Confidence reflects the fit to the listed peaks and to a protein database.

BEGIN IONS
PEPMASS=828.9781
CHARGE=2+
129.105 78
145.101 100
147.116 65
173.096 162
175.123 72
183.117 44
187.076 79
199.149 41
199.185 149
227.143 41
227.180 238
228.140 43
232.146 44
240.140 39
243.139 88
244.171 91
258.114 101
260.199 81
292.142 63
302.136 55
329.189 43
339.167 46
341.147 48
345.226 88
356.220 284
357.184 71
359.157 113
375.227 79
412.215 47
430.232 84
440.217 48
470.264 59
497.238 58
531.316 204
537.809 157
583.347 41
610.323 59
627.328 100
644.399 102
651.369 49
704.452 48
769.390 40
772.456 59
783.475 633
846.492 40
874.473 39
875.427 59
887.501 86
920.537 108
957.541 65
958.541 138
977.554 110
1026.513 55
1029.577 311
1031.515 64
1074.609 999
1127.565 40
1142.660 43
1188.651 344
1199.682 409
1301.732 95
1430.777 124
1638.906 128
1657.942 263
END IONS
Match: ILELNPGHPLVEGLR (almost certain, 99%)
Formula: C75H125N21O21 | Calculated mass: 1655.9359 Da | Precursor mass error: +3.5 ppm | Matched intensity: 41% | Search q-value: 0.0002 | Organism: Streptomyces rimosus | Measured neutral mass: 1655.942 Da | Stretches of unproven order: P9-E12, G13-R15
Annotation: 292.142 -> internal PGH; 345.226 -> y(3); 356.220 -> b(3); 470.264 -> internal LELN; 537.809 -> y(10)++; 583.347 -> b(5); 651.369 -> y(12)++; 783.475 -> y(7); 874.473 -> b(8); 920.537 -> y(8); 977.554 -> y(9); 1074.609 -> y(10); 1188.651 -> y(11); 1301.732 -> y(12); 1430.777 -> y(13)

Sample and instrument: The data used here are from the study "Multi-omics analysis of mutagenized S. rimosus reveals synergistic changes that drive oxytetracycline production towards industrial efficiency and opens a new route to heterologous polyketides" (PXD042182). This one is from Streptomyces rimosus subsp. rimosus. The sample: material: cells. Proteolysis: trypsin. What were the spectra measured on? Q Exactive HF. Multiply charged fragments may be listed at their singly charged m/z, since the data were charge-deconvoluted.